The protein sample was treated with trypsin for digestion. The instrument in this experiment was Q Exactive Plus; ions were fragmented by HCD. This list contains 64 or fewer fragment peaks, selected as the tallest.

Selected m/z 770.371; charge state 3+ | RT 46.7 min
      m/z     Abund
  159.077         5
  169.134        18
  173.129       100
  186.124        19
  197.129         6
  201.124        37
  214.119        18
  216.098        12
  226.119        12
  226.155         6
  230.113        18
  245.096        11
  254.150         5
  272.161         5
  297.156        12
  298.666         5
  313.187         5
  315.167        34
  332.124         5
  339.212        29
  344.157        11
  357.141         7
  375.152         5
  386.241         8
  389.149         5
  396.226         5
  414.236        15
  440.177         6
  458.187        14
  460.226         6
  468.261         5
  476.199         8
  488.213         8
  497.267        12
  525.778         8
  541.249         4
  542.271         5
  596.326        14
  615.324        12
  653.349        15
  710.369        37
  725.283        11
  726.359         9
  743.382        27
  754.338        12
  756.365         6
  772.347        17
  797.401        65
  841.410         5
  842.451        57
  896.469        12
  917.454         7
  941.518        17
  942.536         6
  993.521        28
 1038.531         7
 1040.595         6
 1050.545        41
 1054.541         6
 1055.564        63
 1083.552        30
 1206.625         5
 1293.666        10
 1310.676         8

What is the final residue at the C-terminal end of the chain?
Arginine (R)

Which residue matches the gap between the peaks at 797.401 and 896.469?
The peaks are 99.068 apart, matching valine (V) with residue mass 99.068.

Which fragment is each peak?
  159.077 b2+
  214.119 internal GVG
  254.150 internal VGP
  297.156 internal PQA
  298.666 y6++
  357.141 b4-H2O+
  375.152 b4+
  389.149 internal PM(ox)SG
  458.187 b5-H2O+
  476.199 b5+
  497.267 y11++
  525.778 y12++
  541.249 internal PQAPM(ox)
  596.326 y6+
  653.349 y7+
  710.369 y8+
  754.338 b8-H2O+
  772.347 b8+
  797.401 y9+
  896.469 y10+
  917.454 y20++
  993.521 y11+
  1050.545 y12+
  1206.625 y14+
  1293.666 y15+

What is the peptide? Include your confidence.
TGSETPQAPM(ox)SGVGPVSGGPGGFGR(+6) (almost certain, 98%)

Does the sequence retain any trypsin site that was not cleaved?
The peptide contains none.

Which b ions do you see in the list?
b2, b4, b5 and b8.

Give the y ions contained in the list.
y6, y7, y8, y9, y10, y11, y12, y14, y15 and y20.

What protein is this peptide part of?
Paraspeckle component 1 (PSPC1, Q8WXF1), residues 483 to 507.